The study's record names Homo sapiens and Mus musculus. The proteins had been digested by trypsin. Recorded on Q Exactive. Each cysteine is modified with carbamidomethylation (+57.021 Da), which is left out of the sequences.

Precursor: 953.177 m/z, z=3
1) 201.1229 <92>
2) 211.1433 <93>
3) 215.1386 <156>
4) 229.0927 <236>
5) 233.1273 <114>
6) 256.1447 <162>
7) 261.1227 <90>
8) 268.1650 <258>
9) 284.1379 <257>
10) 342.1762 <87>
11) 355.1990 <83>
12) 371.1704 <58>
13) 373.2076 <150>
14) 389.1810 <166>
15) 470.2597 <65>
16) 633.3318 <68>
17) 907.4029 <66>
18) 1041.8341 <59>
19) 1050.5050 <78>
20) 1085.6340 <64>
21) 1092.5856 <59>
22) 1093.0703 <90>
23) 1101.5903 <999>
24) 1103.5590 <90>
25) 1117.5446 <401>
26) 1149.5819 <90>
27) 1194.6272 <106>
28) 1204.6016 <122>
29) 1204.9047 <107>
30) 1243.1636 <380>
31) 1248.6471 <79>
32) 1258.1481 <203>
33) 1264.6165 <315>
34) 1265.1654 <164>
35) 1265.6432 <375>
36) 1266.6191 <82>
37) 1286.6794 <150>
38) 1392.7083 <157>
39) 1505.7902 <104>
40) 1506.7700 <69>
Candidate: ATISPWPGTTLNLLKFPICNPTPYR
Estimated confidence: probable, 90%
Modifications: only the fixed ones; Elemental formula: C133H205N33O35S; Share of listed intensity explained: 68%; Bonds covered: 10 of 24; Neutral mass: 2856.509 Da
Peak identities:
| m/z | ion |
|---|---|
| 633.3318 | y5 |
| 907.4029 | y7 |
| 1117.5446 | y9 |
| 1264.6165 | y10 |
| 1392.7083 | y11 |
| 1505.7902 | y12 |
| 1101.5903 | y19(2+) |
| 1194.6272 | y20(2+) |
| 1243.1636 | y21(2+) |
| 1286.6794 | y22(2+) |
| 373.2076 | b4 |
| 470.2597 | b5 |
| 1092.5856 | y19-H2O(2+) |
| 1093.0703 | y19-NH3(2+) |
| 268.1650 | b3-H2O |
| 355.1990 | b4-H2O |
| 201.1229 | int IS |
| 211.1433 | int PI |
| 215.1386 | int TI |
| 233.1273 | int PY-CO |
| 256.1447 | int PW-CO |
| 261.1227 | int PY |
| 284.1379 | int PW |
| 371.1704 | int SPW |